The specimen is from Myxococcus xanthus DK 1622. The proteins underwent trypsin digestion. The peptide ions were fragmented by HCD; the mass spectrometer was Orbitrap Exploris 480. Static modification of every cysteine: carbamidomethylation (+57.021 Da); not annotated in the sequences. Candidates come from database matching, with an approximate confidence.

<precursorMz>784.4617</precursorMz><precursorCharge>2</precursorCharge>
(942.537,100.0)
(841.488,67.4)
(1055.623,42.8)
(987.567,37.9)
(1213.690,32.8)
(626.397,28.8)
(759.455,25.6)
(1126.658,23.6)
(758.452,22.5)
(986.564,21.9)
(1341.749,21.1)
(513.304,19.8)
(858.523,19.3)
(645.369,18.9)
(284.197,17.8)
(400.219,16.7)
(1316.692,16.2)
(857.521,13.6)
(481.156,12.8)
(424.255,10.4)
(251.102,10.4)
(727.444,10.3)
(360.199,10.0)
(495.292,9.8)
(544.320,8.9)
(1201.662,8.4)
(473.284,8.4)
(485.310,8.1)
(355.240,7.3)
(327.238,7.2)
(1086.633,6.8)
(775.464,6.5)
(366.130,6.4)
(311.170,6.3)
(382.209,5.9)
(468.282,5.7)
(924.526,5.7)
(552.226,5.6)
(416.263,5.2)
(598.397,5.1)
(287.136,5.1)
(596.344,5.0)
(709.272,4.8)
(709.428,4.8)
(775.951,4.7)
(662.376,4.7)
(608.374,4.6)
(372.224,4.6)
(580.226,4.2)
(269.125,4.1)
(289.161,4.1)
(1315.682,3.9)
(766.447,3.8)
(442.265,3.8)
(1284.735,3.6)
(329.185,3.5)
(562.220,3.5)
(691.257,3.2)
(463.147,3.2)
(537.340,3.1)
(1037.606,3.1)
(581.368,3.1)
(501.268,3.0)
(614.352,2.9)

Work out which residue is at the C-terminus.
Arginine, symbol R.

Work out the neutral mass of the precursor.
1566.909 Da; that is (m/z − 1.00728) times 2.

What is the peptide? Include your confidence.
{"LLGASALTGGTPLGLAR": "almost certain, 99%"}

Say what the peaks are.
416.263 y4, 1055.623 y11, 1126.658 y12, 1213.690 y13, 1284.735 y14, 1341.749 y15, 284.197 b3, 355.240 b4, 442.265 b5, 513.304 b6, 626.397 b7, 727.444 b8, 841.488 b10, 942.537 b11, 1037.606 y11-H2O, 662.376 y15-H2O^2+, 424.255 b5-H2O, 495.292 b6-H2O, 608.374 b7-H2O, 709.428 b8-H2O, 766.447 b9-H2O, 924.526 b11-H2O, 327.238 a4, 485.310 a6, 598.397 a7, 775.464 prec-H2O^2+, 775.951 prec-NH3^2+, 287.136 int GASA, 329.185 int LGAS
Probable second peptide in the scan: SYDDVEVLTALANR (2+, m/z 783.39): 251.102 b2, 289.161 y2, 360.199 y3, 366.130 b3, 473.284 y4, 481.156 b4, 544.320 y5, 580.226 b5, 645.369 y6, 709.272 b6, 758.452 y7, 857.521 y8, 986.564 y9, 1315.682 y12